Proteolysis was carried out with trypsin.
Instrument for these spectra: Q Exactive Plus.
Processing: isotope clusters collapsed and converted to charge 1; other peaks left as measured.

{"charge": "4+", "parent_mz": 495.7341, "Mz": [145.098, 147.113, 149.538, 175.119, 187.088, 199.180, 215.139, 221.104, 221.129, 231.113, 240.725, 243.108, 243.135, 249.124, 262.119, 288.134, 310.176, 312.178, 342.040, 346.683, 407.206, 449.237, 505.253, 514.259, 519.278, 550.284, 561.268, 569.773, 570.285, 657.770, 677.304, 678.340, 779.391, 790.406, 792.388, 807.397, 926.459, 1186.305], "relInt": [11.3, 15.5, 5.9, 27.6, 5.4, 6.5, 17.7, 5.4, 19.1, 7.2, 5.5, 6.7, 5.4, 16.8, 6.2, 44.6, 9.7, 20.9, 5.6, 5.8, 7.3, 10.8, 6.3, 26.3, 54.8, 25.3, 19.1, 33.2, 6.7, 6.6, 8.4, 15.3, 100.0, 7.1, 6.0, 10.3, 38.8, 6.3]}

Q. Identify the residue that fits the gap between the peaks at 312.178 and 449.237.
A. Observed difference: 137.059. Matching residue: histidine (H). Residue mass: 137.059.

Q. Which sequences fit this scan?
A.
#1 TWFNQFETFTQTHHR, probability 99%

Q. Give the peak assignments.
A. {"y1": 175.119, "int. TF-CO": 221.129, "int. TF-H2O": 231.113, "int. NQ": 243.108, "int. TF": 249.124, "int. FN": 262.119, "b2": 288.134, "y2": 312.178, "a3": 407.206, "y3": 449.237, "y8-H2O++": 505.253, "y8++": 514.259, "y4": 550.284, "y9-H2O++": 569.773, "b5": 677.304, "y5": 678.340, "y6": 779.391, "y7": 926.459}

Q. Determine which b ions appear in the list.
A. b2 and b5.

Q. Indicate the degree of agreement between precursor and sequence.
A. theoretical_mz=495.7341; error=-0.1 ppm.